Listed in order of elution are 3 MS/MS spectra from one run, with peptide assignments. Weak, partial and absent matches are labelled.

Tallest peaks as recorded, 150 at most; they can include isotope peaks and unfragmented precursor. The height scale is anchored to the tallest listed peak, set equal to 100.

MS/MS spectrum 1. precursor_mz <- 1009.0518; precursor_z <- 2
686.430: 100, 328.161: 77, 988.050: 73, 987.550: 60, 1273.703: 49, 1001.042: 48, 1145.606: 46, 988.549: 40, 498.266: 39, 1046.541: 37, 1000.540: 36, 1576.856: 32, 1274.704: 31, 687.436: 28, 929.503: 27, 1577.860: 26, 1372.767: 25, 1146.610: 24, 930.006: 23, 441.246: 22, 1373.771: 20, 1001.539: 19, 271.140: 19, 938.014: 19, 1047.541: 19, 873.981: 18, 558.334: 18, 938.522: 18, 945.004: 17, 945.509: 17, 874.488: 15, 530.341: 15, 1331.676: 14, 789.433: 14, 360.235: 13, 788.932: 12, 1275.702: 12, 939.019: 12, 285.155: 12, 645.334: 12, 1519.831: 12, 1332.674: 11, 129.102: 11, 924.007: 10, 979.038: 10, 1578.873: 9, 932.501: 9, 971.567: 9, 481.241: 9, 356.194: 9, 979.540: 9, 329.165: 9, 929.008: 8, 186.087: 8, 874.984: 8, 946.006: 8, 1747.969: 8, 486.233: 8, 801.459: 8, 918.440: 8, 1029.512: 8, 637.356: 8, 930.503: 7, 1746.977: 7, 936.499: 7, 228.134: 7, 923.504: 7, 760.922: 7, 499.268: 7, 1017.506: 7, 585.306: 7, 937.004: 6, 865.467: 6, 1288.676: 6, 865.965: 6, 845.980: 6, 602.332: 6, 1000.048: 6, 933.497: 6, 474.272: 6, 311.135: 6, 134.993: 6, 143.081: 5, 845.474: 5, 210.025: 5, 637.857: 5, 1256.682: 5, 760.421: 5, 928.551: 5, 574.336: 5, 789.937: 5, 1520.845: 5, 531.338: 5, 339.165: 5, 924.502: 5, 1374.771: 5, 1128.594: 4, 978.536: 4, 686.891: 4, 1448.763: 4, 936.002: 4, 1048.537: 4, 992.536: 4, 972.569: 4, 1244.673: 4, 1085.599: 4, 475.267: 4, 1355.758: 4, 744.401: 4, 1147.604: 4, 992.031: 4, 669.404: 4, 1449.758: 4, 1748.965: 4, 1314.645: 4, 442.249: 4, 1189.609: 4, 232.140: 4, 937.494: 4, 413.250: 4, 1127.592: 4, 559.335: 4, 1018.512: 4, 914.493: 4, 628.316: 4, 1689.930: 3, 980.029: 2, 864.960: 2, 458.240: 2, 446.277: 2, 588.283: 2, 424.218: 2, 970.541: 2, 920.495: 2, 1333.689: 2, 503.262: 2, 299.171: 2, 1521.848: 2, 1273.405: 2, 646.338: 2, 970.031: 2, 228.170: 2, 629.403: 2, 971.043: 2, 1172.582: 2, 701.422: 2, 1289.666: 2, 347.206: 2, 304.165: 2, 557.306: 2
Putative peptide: (carb)-VQGLGFVKVNMDGVGIGRK, 85%
Peak identities: 129.102 (y1-H2O), 143.081 (b1), 186.087 (QG internal), 228.134 (GLG internal), 228.170 (VK internal), 271.140 (b2), 299.171 (QGL internal), 304.165 (GFV internal), 311.135 (b3-NH3), 328.161 (b3), 329.165 (b3 isotope), 356.194 (QGLG internal), 360.235 (y3), 413.250 (a4), 424.218 (b4-NH3), 441.246 (b4), 442.249 (b4 isotope), 458.240 (y9-NH3++), 481.241 (b5-NH3), 498.266 (b5), 499.268 (b5 isotope), 530.341 (y5), 628.316 (b6-NH3), 629.403 (y6), 637.356 (y12++), 637.857 (y12++ isotope), 645.334 (b6), 646.338 (b6 isotope), 669.404 (y7-NH3), 686.430 (y7), 686.891 (y13++), 687.436 (y7 isotope), 744.401 (b7), 760.421 (y14++), 760.922 (y14++ isotope), 788.932 (y15++), 789.433 (y15++ isotope), 789.937 (y15++ 2nd isotope), 801.459 (y8), 845.474 (y16++), 845.980 (y16++ isotope), 865.467 (y17-NH3++), 865.965 (y17-NH3++ isotope), 873.981 (y17++), 874.488 (y17++ isotope), 874.984 (y17++ 2nd isotope), 914.493 (y9-H2O), 929.008 (y18-H2O++), 929.503 (y18-NH3++), 930.006 (y18-NH3++ isotope), 930.503 (y18-NH3++ 2nd isotope), 932.501 (y9), 933.497 (y9 isotope), 936.002 (b18++), 936.499 (b18++ isotope), 937.004 (b18++ 2nd isotope), 938.014 (y18++), 938.522 (y18++ isotope), 939.019 (y18++ 2nd isotope), 971.567 (b9), 972.569 (b9 isotope), 1000.048 (p-H2O++), 1000.540 (p-NH3++), 1001.042 (p-NH3++ isotope), 1001.539 (p-NH3++ 2nd isotope), 1029.512 (y10-NH3), 1046.541 (y10), 1047.541 (y10 isotope), 1048.537 (y10 2nd isotope), 1085.599 (b10), 1127.592 (y11-H2O), 1128.594 (y11-NH3), 1145.606 (y11), 1146.610 (y11 isotope), 1147.604 (y11 2nd isotope), 1256.682 (y12-NH3), 1273.703 (y12), 1274.704 (y12 isotope), 1275.702 (y12 2nd isotope), 1314.645 (b12-NH3), 1331.676 (b12), 1332.674 (b12 isotope), 1355.758 (y13-NH3), 1372.767 (y13), 1373.771 (y13 isotope), 1374.771 (y13 2nd isotope), 1519.831 (y14), 1520.845 (y14 isotope), 1521.848 (y14 2nd isotope), 1576.856 (y15), 1577.860 (y15 isotope), 1578.873 (y15 2nd isotope), 1689.930 (y16), 1746.977 (y17), 1747.969 (y17 isotope), 1748.965 (y17 2nd isotope)

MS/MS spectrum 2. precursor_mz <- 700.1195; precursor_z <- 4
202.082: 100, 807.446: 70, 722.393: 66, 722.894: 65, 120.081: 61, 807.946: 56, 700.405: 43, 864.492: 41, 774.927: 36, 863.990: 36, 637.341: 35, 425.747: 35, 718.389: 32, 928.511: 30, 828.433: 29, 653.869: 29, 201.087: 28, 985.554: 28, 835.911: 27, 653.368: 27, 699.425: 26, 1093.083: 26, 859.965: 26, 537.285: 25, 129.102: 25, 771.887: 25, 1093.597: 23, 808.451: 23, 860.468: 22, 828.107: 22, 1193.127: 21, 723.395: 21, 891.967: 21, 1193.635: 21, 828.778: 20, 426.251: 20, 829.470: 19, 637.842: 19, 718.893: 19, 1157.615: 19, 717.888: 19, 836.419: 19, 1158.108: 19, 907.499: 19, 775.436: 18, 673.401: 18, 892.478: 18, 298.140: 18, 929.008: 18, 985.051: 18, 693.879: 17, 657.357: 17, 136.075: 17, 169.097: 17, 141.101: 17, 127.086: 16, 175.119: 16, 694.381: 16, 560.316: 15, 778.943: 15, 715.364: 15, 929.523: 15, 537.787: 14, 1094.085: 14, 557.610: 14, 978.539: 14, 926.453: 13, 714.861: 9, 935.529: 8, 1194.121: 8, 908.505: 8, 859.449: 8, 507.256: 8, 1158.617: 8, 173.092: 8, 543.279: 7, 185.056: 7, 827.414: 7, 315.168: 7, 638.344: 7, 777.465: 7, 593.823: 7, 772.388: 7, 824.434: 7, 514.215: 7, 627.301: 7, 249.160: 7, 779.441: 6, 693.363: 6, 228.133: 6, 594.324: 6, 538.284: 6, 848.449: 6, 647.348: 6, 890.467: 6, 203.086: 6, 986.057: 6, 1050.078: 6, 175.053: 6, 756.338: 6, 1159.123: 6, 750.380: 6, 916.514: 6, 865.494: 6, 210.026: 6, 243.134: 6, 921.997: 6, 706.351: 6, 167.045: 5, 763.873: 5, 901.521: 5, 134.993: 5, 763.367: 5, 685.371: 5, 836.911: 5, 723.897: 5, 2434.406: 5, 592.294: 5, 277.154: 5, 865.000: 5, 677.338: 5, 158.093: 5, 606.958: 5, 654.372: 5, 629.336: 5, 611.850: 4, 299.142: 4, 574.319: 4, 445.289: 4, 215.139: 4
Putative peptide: SNLPAESELELGLGLSLGGGAWKERGR isolated at M+1, 99%
Peak identities: 158.093 (y1-NH3), 175.119 (y1), 185.056 (b2-NH3), 202.082 (b2), 203.086 (b2 isotope), 228.133 (GLG internal), 298.140 (b3-NH3), 299.142 (b3-NH3 isotope), 315.168 (b3), 514.215 (PAESE internal), 537.285 (y10++), 537.787 (y10++ isotope), 538.284 (y10++ 2nd isotope), 593.823 (y11++), 594.324 (y11++ isotope), 627.301 (PAESEL internal), 637.341 (y12++), 637.842 (y12++ isotope), 638.344 (y12++ 2nd isotope), 685.371 (y13-NH3++), 693.879 (y13++), 694.381 (y13++ isotope), 722.393 (y14++), 722.894 (y14++ isotope), 723.395 (y14++ 2nd isotope), 723.897 (y14++ 3rd isotope), 778.943 (y15++), 779.441 (y15++ isotope), 807.446 (y16++), 807.946 (y16++ isotope), 808.451 (y16++ 2nd isotope), 828.107 (y24+++), 863.990 (y17++), 864.492 (y17++ isotope), 865.000 (y17++ 2nd isotope), 865.494 (y17++ 3rd isotope), 928.511 (y18++), 929.008 (y18++ isotope), 985.051 (y19++), 985.554 (y19++ isotope), 986.057 (y19++ 2nd isotope), 1093.083 (y21++), 1157.615 (y22++), 1158.108 (y22++ isotope), 1158.617 (y22++ 2nd isotope), 1159.123 (y22++ 3rd isotope), 1193.127 (y23++), 1193.635 (y23++ isotope)

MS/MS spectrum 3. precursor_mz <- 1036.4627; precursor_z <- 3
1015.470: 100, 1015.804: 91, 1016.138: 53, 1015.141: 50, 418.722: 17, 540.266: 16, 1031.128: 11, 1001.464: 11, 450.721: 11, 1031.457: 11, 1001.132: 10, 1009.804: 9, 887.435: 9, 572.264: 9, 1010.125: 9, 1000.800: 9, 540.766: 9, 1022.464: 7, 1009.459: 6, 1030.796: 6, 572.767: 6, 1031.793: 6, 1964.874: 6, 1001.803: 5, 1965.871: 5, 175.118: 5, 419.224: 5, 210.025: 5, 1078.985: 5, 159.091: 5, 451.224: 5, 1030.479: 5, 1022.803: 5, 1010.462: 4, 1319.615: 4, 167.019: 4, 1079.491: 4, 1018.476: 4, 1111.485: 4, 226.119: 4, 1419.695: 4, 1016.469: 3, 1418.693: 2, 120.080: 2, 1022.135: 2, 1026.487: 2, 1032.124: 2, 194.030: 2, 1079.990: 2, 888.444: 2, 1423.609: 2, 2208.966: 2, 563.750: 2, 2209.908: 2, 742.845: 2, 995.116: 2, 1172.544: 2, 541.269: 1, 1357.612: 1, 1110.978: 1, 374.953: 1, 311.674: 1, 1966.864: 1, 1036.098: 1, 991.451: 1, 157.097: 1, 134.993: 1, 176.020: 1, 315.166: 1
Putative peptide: (carb)-TVAGPRFDMPGFVWNMDQDSTM(ox)RFSR, 35%
Peak identities: 120.080 (imm F), 159.091 (imm W), 175.118 (y1), 226.119 (b2-H2O), 315.166 (b3), 418.722 (y7-CH4SO++), 419.224 (y7-CH4SO++ isotope), 450.721 (y7++), 451.224 (y7++ isotope), 540.266 (y9-CH4SO++), 540.766 (y9-CH4SO++ isotope), 541.269 (y9-CH4SO++ 2nd isotope), 563.750 (y9-NH3++), 572.264 (y9++), 572.767 (y9++ isotope), 887.435 (b8), 888.444 (b8 isotope), 1015.141 (p-CH4SO+++), 1015.470 (p-CH4SO+++ isotope), 1015.804 (p-CH4SO+++ 2nd isotope), 1016.138 (p-CH4SO+++ 3rd isotope), 1018.476 (b9), 1030.796 (p-NH3+++), 1031.128 (p-NH3+++ isotope), 1031.457 (p-NH3+++ 2nd isotope), 1031.793 (p-NH3+++ 3rd isotope), 1078.985 (y18-CH4SO++), 1079.491 (y18-CH4SO++ isotope), 1079.990 (y18-CH4SO++ 2nd isotope), 1110.978 (y18++), 1111.485 (y18++ isotope), 1172.544 (b11), 1319.615 (b12), 1418.693 (b13), 1419.695 (b13 isotope), 1423.609 (b24++), 1964.874 (b17), 1965.871 (b17 isotope), 1966.864 (b17 2nd isotope)

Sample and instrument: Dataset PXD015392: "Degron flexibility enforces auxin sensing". This sample is of Arabidopsis thaliana origin. Protein cleavage by trypsin. Instrument for these spectra: Q Exactive Plus.